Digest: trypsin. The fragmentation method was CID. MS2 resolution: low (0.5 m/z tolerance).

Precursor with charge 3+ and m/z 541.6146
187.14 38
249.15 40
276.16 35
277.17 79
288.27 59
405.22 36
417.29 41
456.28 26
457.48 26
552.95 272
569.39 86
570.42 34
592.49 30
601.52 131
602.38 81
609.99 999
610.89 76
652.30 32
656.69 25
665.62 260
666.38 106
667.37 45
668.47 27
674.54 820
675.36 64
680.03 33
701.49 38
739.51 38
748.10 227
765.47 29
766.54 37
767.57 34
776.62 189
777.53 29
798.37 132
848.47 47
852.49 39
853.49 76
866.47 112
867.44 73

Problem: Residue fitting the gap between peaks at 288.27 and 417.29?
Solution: The interval measures 129.02 and matches glutamate (E), residue mass 129.04.

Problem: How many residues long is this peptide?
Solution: Residues: 14.

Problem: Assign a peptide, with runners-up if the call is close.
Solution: {"AGFENGAQFVK[Carbamidomethyl]ELR": "85%", "other": "15%"}

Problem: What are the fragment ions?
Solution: b3 = 276.16, y2 = 288.27, b4 = 405.22, y3 = 417.29, y9++ = 552.95, y4 = 602.38, y10++ = 609.99, y11-H2O++ = 665.62, y11++ = 674.54, y5 = 701.49, y12++ = 748.10, y13++ = 776.62, y6 = 848.47

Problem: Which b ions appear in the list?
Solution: b3 and b4.

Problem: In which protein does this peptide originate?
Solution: Large ribosomal subunit protein uL3 (rplC, Q6MJ15, Bdellovibrio bacteriovorus), residues 85 to 98.

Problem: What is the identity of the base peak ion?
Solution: The peak at m/z 609.99 is assigned to y10++, which represents the last 10 residues (NGAQFVKELR), charge 2+.